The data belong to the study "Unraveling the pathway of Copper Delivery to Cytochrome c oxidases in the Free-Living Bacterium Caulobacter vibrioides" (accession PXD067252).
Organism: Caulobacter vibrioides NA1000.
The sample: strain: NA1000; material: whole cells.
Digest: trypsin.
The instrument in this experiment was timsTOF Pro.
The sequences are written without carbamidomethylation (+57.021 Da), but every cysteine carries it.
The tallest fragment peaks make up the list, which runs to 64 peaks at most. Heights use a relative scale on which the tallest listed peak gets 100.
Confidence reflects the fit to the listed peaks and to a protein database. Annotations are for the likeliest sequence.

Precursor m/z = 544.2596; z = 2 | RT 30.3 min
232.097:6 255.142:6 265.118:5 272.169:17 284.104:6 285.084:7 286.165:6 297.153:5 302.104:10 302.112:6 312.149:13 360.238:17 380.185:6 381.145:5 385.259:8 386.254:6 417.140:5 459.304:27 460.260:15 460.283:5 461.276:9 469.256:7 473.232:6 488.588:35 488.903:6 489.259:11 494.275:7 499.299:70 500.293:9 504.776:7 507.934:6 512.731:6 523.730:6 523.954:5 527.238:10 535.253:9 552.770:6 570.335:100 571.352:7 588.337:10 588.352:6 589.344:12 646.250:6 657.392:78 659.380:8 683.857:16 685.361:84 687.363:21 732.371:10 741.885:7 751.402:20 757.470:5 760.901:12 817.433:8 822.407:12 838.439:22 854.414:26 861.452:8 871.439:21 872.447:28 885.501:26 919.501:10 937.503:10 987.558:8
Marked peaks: 272.169 (y2 +PR) | 385.259 (y3 +L) | 499.299 (y5 +GG) | 570.335 (y6 +A) | 685.361 (y7 +D) | 871.439 (y8 +W) | 646.250 (b6) | 255.142 (y2-NH3) | 854.414 (y8-NH3) | 535.253 (precursor-H2O^2+) | 417.140 (int(DWD))
Putative IDs:
  TDWDAGGLPR	99%
Calculated mass: 1086.5094 Da | Error: -4.4 ppm | Bonds covered: 7 of 9 | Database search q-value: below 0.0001 | Source protein: Acyl-CoA dehydrogenase (CCNA_03567, A0A0H3CCJ4) | Location: 48-57 | Protein's organism: Caulobacter vibrioides